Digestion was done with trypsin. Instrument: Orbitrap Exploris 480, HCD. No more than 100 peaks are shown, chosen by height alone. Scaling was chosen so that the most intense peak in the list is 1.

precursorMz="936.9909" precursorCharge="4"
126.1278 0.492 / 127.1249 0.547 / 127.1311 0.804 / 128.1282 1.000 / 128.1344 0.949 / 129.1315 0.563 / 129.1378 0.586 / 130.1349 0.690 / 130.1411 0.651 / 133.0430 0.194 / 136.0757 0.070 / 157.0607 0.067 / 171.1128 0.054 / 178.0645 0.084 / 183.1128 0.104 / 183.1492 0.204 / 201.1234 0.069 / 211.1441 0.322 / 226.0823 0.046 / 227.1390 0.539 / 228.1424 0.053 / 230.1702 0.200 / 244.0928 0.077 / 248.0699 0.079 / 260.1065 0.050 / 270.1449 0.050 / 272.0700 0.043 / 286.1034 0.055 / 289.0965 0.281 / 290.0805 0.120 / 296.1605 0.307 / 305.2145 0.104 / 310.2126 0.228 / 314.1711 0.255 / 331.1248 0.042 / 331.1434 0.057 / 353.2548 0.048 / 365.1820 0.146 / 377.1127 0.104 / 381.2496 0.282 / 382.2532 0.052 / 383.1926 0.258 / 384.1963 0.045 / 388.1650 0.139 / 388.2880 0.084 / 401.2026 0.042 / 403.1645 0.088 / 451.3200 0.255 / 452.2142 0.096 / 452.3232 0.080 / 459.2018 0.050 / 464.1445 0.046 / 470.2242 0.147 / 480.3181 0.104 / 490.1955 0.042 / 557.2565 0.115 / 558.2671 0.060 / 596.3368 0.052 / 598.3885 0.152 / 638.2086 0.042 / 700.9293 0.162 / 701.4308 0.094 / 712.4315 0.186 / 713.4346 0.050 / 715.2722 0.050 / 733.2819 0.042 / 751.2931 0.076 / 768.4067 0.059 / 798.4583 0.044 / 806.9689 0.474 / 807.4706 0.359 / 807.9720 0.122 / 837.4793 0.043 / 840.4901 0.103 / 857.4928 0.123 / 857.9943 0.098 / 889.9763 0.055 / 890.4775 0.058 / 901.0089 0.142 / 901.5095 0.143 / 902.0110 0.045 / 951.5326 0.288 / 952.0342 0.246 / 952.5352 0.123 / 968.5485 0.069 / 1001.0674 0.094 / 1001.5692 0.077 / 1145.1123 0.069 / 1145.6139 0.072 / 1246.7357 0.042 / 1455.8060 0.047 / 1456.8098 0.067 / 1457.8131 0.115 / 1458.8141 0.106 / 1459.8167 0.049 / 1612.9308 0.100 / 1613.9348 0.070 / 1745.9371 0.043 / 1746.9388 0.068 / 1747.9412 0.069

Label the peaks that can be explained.
126.13  tag reporter
127.12  tag reporter
127.13  tag reporter
128.13  tag reporter
128.13  tag reporter
129.13  tag reporter
129.14  tag reporter
130.13  tag reporter
130.14  tag reporter
133.04  imm. C(cam)
171.11  VA internal
183.11  IS-H2O internal
183.15  LP-CO internal
201.12  IS internal
211.14  LP internal
227.14  b2
228.14  b2 iso1
248.07  SC(cam) internal
260.11  VC(cam) internal
272.07  C(cam)E-H2O internal
289.10  C(cam)Q internal
290.08  C(cam)E internal
296.16  b3-H2O
305.21  tag ion
310.21  PLV internal
314.17  b3
331.14  AVC(cam) internal
377.11  SC(cam)E internal
381.25  PLVA internal
382.25  PLVA internal iso1
383.19  b4-H2O
384.20  b4-H2O iso1
388.17  VC(cam)Q internal
401.20  b4
403.16  C(cam)EL internal
451.32  y1
452.32  y1 iso1
459.20  AVC(cam)Q internal
464.14  SSC(cam)E internal
470.22  b5-H2O
480.32  PLVAV internal
490.20  SC(cam)EL internal
557.26  b6-H2O
598.39  y2
700.93  y6 2+
701.43  y6 2+ iso1
712.43  y3
713.43  y3 iso1
798.46  y8-NH3 2+
806.97  y8 2+
807.47  y8 2+ iso1
807.97  y8 2+ iso2
840.49  y4
857.49  y9 2+
857.99  y9 2+ iso1
901.01  y10 2+
901.51  PDK(tmtpro)QQ internal
951.53  y11 2+
952.03  y11 2+ iso1
952.54  y11 2+ iso2
968.55  y5
1001.07  y12 2+
1001.57  y12 2+ iso1
1145.11  y14 2+
1145.61  y14 2+ iso1
1612.93  y8
1613.93  y8 iso1

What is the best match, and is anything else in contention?
1. (ac)-AISSSSC(cam)ELPLVAVC(cam)QVTSTPDK(tmtpro)QQNFK(tmtpro): secure